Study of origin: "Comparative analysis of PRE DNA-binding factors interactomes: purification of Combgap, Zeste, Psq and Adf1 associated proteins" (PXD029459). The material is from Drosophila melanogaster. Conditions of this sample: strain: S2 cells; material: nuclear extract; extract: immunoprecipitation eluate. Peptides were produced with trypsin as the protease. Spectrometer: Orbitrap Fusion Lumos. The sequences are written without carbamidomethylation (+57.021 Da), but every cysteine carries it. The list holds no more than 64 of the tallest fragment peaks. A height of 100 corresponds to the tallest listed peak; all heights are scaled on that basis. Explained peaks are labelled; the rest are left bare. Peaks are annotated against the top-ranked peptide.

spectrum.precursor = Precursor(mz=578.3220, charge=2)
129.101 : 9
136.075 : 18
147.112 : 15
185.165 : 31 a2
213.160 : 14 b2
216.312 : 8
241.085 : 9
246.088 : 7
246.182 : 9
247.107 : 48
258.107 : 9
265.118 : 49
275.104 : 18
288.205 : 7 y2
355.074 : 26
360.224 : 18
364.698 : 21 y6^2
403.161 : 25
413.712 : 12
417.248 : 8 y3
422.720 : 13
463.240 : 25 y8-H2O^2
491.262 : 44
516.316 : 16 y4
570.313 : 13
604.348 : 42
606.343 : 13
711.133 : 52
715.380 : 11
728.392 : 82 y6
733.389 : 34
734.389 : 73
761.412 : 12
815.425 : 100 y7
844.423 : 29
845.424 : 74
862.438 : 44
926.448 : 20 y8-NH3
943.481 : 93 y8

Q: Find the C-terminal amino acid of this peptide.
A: It is arginine (R).

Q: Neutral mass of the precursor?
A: 1154.629 Da; that is (m/z − 1.00728) times 2.

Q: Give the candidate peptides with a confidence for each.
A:
- VLQSPDVELR | 0.99